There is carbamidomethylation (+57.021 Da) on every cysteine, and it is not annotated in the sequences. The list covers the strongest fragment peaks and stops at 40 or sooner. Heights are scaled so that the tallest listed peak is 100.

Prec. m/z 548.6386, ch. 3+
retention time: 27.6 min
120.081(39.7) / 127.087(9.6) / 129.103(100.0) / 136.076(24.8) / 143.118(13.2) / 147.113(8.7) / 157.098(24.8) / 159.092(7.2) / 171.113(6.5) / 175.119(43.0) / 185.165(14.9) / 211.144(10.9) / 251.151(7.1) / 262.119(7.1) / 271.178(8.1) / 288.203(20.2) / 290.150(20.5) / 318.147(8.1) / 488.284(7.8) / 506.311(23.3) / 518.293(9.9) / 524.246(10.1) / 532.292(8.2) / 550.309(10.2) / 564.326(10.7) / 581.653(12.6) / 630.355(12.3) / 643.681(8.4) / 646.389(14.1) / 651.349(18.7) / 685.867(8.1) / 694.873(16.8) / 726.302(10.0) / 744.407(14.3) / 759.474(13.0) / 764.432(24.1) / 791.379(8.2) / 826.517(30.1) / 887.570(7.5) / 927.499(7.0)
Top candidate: [Carbamyl]-LVEDQEKLKTELR (prob. 0.99)
Modified residues: carbamylation on the N-terminus
Mass error: +3.0 ppm
Backbone bonds with an ion: 9 of 12
Neutral mass: 1642.894 Da
Order taken from the database: D4-E6, T10-E11
What each peak is:
129.10  a1
175.12  y1
157.10  b1
288.20  y2
694.87  y11++
744.41  y12++
646.39  y5
759.47  y6
630.36  y10++
564.33  y9-NH3++
518.29  y4
685.87  y11-H2O++
271.18  y2-NH3
887.57  y7

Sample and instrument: Sample organism: Homo sapiens. Recorded for this sample: material: lung tissue; clinical group: lung squamous cell carcinoma tumor; method: label-free LC-MS/MS, Q Exactive, basic reversed-phase fractionation; fraction: bRPLC fraction 06. Digestion enzyme: trypsin. These are HCD spectra.